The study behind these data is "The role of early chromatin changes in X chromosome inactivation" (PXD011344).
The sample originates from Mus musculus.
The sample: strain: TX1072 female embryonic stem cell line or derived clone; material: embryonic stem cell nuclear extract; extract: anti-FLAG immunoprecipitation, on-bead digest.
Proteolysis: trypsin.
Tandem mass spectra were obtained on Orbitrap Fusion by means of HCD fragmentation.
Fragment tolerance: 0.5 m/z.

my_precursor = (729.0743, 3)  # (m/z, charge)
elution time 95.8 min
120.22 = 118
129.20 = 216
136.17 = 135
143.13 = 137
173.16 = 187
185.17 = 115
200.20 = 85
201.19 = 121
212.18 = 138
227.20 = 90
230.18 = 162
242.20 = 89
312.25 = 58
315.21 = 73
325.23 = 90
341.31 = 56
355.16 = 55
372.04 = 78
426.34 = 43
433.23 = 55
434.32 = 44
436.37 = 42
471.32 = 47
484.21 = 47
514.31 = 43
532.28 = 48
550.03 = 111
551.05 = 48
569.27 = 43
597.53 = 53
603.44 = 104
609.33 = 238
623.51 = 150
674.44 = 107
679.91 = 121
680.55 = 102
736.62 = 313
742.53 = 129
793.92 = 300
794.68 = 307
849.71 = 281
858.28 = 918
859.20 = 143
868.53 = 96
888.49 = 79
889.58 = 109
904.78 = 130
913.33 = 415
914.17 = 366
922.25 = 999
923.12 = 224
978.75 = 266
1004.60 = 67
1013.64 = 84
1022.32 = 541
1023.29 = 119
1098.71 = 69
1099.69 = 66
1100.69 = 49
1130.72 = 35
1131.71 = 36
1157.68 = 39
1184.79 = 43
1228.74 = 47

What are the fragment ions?
- 742.53: y6
- 372.04: y6++
- 1098.71: y9 +LQD
- 550.03: y9++
- 623.51: y10++ +F
- 679.91: y11++ +L
- 736.62: y12++ +L
- 793.92: y13++ +D
- 858.28: y14++ +Q
- 922.25: y15++ +Q
- 978.75: y16++ +L
- 1022.32: y17++ +S
- 143.13: b2 +AA
- 230.18: b3 +S
- 471.32: b5 +LQ
- 426.34: y3-H2O
- 597.53: y5-NH3
- 1228.74: y10-NH3
- 913.33: y15-H2O++
- 212.18: b3-H2O
- 325.23: b4-H2O
- 315.21: a4
- 120.22: immonium F

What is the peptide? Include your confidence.
1. AASLQQDLLFLQDQLGLRR - 0.99

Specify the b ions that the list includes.
b2, b3 and b5.

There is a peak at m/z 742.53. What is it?
m/z 742.53 is y6: the last 6 residues (QLGLRR), charge 1+.